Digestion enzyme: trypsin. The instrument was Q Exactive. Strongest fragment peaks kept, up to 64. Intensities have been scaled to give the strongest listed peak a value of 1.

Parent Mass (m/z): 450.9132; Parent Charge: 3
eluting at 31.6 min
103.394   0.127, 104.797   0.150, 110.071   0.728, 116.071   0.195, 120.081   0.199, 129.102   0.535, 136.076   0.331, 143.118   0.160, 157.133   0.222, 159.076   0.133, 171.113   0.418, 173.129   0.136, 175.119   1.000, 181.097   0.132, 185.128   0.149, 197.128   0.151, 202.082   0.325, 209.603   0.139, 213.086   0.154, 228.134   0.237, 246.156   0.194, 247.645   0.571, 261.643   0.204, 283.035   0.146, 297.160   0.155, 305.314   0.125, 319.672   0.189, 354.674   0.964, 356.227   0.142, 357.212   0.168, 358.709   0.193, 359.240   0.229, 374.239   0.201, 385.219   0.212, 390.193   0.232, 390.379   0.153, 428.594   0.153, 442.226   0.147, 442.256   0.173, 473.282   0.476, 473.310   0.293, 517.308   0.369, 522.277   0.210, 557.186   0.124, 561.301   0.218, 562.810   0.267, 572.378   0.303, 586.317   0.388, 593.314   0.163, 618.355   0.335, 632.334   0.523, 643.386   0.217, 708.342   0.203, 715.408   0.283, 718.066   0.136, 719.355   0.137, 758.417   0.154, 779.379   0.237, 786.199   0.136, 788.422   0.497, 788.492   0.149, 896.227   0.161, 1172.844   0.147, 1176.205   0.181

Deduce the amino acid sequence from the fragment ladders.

From precursor m/z 450.9132 and charge 3+, the neutral mass comes to 1349.718 Da.

y ions in order from the C-terminus, measured from water plus a proton (19.018):
y1 175.119: +156.101 = R
y2 246.156: +71.037 = A
y3 359.240: +113.084 = L/I
y4 473.282: +114.042 = N
y6 643.386: +170.104 = tentatively A + V, or G + L/I, order unknown
y7 758.417: +115.031 = D
Step from the final y ion to the whole peptide (MH+): 592.31 = residues left unassigned

Stepping through the b ions from the N-terminus, beginning from a proton (1.007):
b 385.219: +384.212 = residues left unassigned
b 522.277: +137.058 = H
b 593.314: +71.037 = A
b 708.342: +115.028 = D
b 779.379: +71.037 = A

The complement of y 473.282 lies 99.07 from b 779.379: V

Putting the steps together: [384.212]HADAVNLAR. This is not a full sequence. Read L as L or I.

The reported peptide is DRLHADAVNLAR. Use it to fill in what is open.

Gap 384.212 -> DRL (384.212)
Peptide mass: 1349.716 Da (calculated).

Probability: 0.99
Peak assignments: 110.071: Imm-H, 175.119: y1, 246.156: y2, 261.643: b4^2, 297.160: b5^2, 354.674: b6^2, 359.240: y3, 385.219: b3, 390.193: b7^2, 473.282: y4, 522.277: b4, 593.314: b5, 618.355: y11^2, 643.386: y6, 708.342: b6, 758.417: y7, 779.379: b7